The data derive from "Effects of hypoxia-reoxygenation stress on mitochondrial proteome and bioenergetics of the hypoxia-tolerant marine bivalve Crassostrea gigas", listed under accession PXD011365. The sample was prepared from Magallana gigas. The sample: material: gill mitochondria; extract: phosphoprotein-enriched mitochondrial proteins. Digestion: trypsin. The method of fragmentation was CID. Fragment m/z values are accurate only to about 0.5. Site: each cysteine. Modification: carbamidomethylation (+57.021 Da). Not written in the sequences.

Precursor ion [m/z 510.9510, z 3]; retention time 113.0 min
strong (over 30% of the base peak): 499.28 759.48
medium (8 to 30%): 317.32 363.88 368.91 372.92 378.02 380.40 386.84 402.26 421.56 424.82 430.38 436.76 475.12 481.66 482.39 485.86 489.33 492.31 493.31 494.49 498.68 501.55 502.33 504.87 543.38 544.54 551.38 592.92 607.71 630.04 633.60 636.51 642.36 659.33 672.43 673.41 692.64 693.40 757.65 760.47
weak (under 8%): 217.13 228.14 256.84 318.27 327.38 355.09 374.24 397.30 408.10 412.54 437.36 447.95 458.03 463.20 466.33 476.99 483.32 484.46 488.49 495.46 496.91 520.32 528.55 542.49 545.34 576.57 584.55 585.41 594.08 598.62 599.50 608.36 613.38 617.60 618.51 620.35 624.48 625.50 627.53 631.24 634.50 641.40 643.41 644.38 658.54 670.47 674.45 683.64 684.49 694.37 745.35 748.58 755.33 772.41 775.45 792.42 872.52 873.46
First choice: QSKADELSELLGIK [very high]
Precursor mass error: +0.7 ppm; Share of listed intensity explained: 29%; Cleavages seen: 8 of 13; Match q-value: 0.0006; Measured neutral mass: 1529.831 Da; Order taken from the database: Q1-D5, I13-K14
Peak identities:
y3+: 317.32
y7++: 380.40
b7++: 386.84
y4+ or b8++: 430.38
y8++: 436.76
b9-H2O++: 485.86
y9++: 501.55
y5+: 543.38
b10++: 551.38
b12++: 636.51
b6+: 659.33
y6+: 672.43
y6+ 13C: 673.41
y7+: 759.48
y7+ 13C: 760.47
b7+: 772.41
y8+: 872.52